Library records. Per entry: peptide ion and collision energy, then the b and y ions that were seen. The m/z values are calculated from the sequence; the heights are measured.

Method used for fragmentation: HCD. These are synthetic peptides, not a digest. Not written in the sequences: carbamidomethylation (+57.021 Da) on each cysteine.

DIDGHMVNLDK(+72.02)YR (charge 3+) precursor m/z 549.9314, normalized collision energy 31
175.1190	100 <y1>
229.1183	50 <b2>
269.6528	1 <y3^2>
327.1663	12 <y4^2>
338.1823	17 <y2>
538.2984	59 <y3>
624.3137	23 <y9^2>
653.3253	88 <y4>
669.2661	32 <b6>
710.3379	79 <y11^2>
766.4094	67 <y5>
768.3345	8 <b7>
880.4523	59 <y6>
882.3774	24 <b8>
979.5207	33 <y7>
995.4615	2 <b9>
1110.5612	30 <y8>

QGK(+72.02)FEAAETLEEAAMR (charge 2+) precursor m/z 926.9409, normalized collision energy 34
175.1190	69 <y1>
186.0873	27 <b2>
306.1594	17 <y2>
377.1966	17 <y3>
386.2034	100 <b3>
448.2337	41 <y4>
577.2762	33 <y5>
706.3188	43 <y6>
819.4029	22 <y7>
920.4506	68 <y8>
1049.4932	52 <y9>
1120.5303	75 <y10>
1191.5674	99 <y11>
1320.6100	47 <y12>
1467.6785	29 <y13>

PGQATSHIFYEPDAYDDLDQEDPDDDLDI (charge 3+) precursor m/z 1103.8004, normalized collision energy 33
132.1019	23 <y1>
247.1288	60 <y2>
283.1401	53 <b3>
340.1616	30 <b7^2>
354.1772	19 <b4>
396.7036	26 <b8^2>
455.2249	14 <b5>
470.2378	25 <b9^2>
616.2908	28 <b11^2>
679.3158	100 <b7>
792.3999	79 <b8>
802.3465	32 <y7>
939.4683	48 <b9>
1102.5316	39 <b10>
1231.5742	77 <b11>
1443.6539	15 <b13>

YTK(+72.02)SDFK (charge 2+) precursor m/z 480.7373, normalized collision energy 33
147.1128	63 <y1>
248.6237	1 <y4^2>
265.1183	12 <b2>
294.1812	100 <y2>
348.6818	3 <y5^2>
399.2056	6 <y6^2>
409.2082	17 <y3>
465.2344	4 <b3>
496.2402	52 <y4>
696.3563	82 <y5>
797.4039	88 <y6>

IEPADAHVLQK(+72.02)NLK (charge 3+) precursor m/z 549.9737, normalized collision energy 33
147.1128	22 <y1>
243.1339	56 <b2>
260.1969	12 <y2>
374.2398	16 <y3>
408.2529	2 <y6^2>
526.3166	19 <y8^2>
561.8351	18 <y9^2>
574.3559	21 <y4>
597.2878	2 <b6>
619.3486	20 <y10^2>
637.8406	2 <b11^2>
654.8671	35 <y11^2>
702.4145	27 <y5>
703.3936	100 <y12^2>
815.4985	70 <y6>
833.4152	6 <b8>
914.5670	45 <y7>
1051.6259	23 <y8>
1122.6630	11 <y9>
1237.6899	7 <y10>
1308.7271	4 <y11>

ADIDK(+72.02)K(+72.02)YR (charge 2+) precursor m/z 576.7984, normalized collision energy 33
175.1190	15 <y1>
187.0713	14 <b2>
300.1554	3 <b3>
338.1823	21 <y2>
369.7109	3 <y4^2>
415.1823	2 <b4>
427.2243	4 <y5^2>
483.7664	5 <y6^2>
538.2984	30 <y3>
615.2985	1 <b5>
738.4145	43 <y4>
815.4146	1 <b6>
853.4414	100 <y5>
966.5255	24 <y6>
1081.5524	7 <y7>

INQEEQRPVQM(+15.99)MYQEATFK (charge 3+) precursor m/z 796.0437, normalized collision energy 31
147.1128	100 <y1>
228.1343	59 <b2>
294.1812	29 <y2>
356.1928	28 <b3>
395.2289	45 <y3>
466.2660	16 <y4>
498.2489	6 <b8^2>
509.2391	8 <y8^2>
582.7568	8 <y9^2>
595.3086	18 <y5>
614.2780	1 <b5>
685.3301	2 <b11^2>
723.3672	13 <y6>
744.8467	9 <y12^2>
822.8973	16 <y13^2>
832.3820	3 <b13^2>
886.4305	37 <y7>
886.9266	7 <y14^2>
951.4479	51 <y15^2>
995.4905	2 <b8>
1015.9692	14 <y16^2>
1017.4710	35 <y8>
1079.9984	49 <y17^2>
1094.5588	9 <b9>
1120.5092	1 <b18^2>
1137.0199	14 <y18^2>
1164.5063	3 <y9>
1222.6174	5 <b10>
1292.5649	2 <y10>
1488.6862	2 <y12>

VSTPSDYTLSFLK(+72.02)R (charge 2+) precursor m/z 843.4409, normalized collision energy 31
175.1190	80 <y1>
187.1077	20 <b2>
288.1554	1 <b3>
375.2350	25 <y2>
468.7793	2 <y7^2>
472.2402	1 <b5>
488.3191	27 <y3>
635.3875	37 <y4>
651.3405	3 <y10^2>
699.8668	61 <y11^2>
722.4196	89 <y5>
750.3907	5 <y12^2>
835.5036	86 <y6>
936.5513	100 <y7>
1099.6146	49 <y8>
1198.5626	1 <b11>
1214.6416	43 <y9>
1301.6736	40 <y10>
1311.6467	6 <b12>
1398.7263	66 <y11>
1586.8060	2 <y13>

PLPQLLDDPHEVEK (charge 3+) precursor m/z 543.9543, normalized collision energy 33
147.1128	65 <y1>
211.1441	31 <b2>
276.1554	6 <y2>
321.1663	14 <y5^2>
369.6927	100 <y6^2>
375.2238	23 <y3>
504.2664	20 <y4>
541.2617	14 <y9^2>
641.3253	18 <y5>
710.3594	23 <y12^2>
738.3781	64 <y6>
968.4319	29 <y8>
1081.5160	25 <y9>
1194.6001	32 <y10>

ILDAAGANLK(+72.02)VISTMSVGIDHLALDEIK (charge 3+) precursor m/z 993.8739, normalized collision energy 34
147.1128	34 <y1>
227.1754	49 <b2>
260.1969	23 <y2>
342.2024	100 <b3>
389.2395	17 <y3>
413.2395	16 <b4>
484.2766	18 <b5>
504.2664	29 <y4>
612.3351	13 <b7>
617.3505	16 <y5>
688.3876	36 <y6>
705.3854	11 <y13^2>
726.3781	16 <b8>
801.4716	25 <y7>
839.4622	11 <b9>
864.9455	10 <y16^2>
921.4875	15 <y17^2>
938.5306	61 <y8>
971.0217	10 <y18^2>
1021.5455	8 <b20^2>
1053.5575	38 <y9>
1071.0797	13 <y19^2>
1166.6416	19 <y10>
1223.6631	93 <y11>
1322.7314	29 <y12>
1409.7634	56 <y13>
1540.8040	29 <y14>
1641.8517	24 <y15>
1728.8837	71 <y16>
1841.9678	38 <y17>
1941.0361	16 <y18>

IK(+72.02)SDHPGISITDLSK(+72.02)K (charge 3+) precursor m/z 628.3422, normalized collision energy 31
147.1128	95 <y1>
201.1234	31 <b3^2>
314.2074	48 <b2>
347.2289	26 <y2>
382.2134	7 <y6^2>
401.2395	28 <b3>
404.2034	53 <b7^2>
434.2609	41 <y3>
460.7455	4 <b8^2>
482.2715	3 <y8^2>
504.2614	18 <b9^2>
516.2664	10 <b4>
547.3450	64 <y4>
560.8035	3 <b10^2>
567.3243	2 <y10^2>
615.8506	63 <y11^2>
653.3253	44 <b5>
662.3719	42 <y5>
725.3828	6 <b13^2>
750.3781	15 <b6>
763.4196	100 <y6>
785.4096	33 <y14^2>
807.3995	12 <b7>
868.9569	1 <b15^2>
876.5037	62 <y7>
885.4677	50 <y15^2>
920.4836	9 <b8>
963.5357	40 <y8>
1007.5156	23 <b9>
1076.6198	17 <y9>
1120.5997	6 <b10>
1133.6412	22 <y10>
1230.6940	26 <y11>
1336.6743	4 <b12>
1482.7799	1 <y13>

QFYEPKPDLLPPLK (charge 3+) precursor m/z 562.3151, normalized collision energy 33
147.1128	20 <y1>
227.6548	4 <y4^2>
260.1969	5 <y2>
276.1343	5 <b2>
357.2496	16 <y3>
439.1976	2 <b3>
446.7787	14 <y8^2>
454.3024	100 <y4>
510.8262	7 <y9^2>
559.3526	10 <y10^2>
567.3865	6 <y5>
680.4705	6 <y6>
705.4056	5 <y12^2>
778.9398	2 <y13^2>
795.4974	9 <y7>
892.5502	55 <y8>
1020.6452	2 <y9>
1117.6980	6 <y10>

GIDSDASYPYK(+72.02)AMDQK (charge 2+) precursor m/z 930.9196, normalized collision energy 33
147.1128	9 <y1>
171.1128	18 <b2>
275.1714	17 <y2>
286.1397	17 <b3>
373.1718	8 <b4>
390.1983	13 <y3>
488.1987	3 <b5>
521.2388	19 <y4>
526.7577	3 <y8^2>
559.2358	4 <b6>
592.2759	38 <y5>
608.2894	2 <y9^2>
646.2679	2 <b7>
792.3920	21 <y6>
955.4553	10 <y7>
1052.5081	100 <y8>
1215.5714	21 <y9>
1302.6035	20 <y10>
1340.6005	3 <b12>
1373.6406	8 <y11>
1488.6675	4 <y12>
1575.6996	2 <y13>
1690.7264	2 <y14>